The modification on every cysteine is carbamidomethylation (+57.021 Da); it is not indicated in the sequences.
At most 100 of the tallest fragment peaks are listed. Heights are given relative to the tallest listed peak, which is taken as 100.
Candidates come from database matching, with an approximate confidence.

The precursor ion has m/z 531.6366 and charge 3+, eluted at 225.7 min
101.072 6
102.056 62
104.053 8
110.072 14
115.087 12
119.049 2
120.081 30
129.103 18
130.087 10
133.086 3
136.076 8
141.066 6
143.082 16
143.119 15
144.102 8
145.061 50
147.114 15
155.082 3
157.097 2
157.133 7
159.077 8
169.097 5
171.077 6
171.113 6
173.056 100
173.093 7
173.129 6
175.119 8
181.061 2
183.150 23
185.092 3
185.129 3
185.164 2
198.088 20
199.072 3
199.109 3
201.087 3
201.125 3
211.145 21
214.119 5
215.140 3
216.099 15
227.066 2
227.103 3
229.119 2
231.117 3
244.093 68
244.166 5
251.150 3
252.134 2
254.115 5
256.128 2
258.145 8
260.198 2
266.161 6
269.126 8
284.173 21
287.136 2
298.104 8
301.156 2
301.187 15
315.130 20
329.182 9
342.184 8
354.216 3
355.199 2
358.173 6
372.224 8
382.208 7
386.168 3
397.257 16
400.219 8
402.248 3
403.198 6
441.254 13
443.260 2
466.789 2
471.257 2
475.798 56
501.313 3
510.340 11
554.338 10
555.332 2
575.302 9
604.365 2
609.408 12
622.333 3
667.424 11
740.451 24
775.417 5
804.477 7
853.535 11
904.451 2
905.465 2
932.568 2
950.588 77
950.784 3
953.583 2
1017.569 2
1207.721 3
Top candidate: (carb)-EAAASGLPLMVIIHK
How sure: confident
Mass error: +7.8 ppm | Source protein: Thioredoxin domain-containing protein 12 (TXNDC12, O95881) | Residues: 49-63 | Organism: Homo sapiens | Precursor neutral mass: 1591.888 Da | Order taken from the database: S5-L7
Marked peaks: {"y1+": 147.114, "y2+": 284.173, "y3+": 397.257, "y4+": 510.340, "y5+": 609.408, "y6+": 740.451, "y7+": 853.535, "y8+": 950.588, "y8++": 475.798, "y11+": 1207.721, "y11++": 604.365, "b1+": 173.056, "b2+": 244.093, "b3+": 315.130, "b4+": 386.168, "y1-H2O+": 129.103, "y1-NH3+": 130.087, "y2-H2O+": 266.161, "a1+": 145.061, "a2+": 216.099, "a3+": 287.136, "a4+": 358.173, "int(AA-CO)": 115.087, "int(AS-H2O)": 141.066, "int(AA)": 143.082, "int(GL-CO)": 143.119, "int(AS)": 159.077, "int(GL)": 171.113, "int(LP-CO)": 183.150, "int(LP)": 211.145, "int(AAA)": 214.119, "int(MV)": 231.117, "int(IH)": 251.150, "int(SGL)": 258.145, "int(ASGL)": 329.182, "int(PLM)": 342.184, "int(SGLP)": 355.199, "int(PLMV)": 441.254, "int(PLMVI)": 554.338, "int(PLMVII)": 667.424, "imm. E": 102.056, "imm. M": 104.053, "imm. H": 110.072}

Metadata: The sample material stems from Homo sapiens. Sample details: material: cell line; strain: IGROV1. The digesting enzyme was trypsin. The data were collected using HCD fragmentation.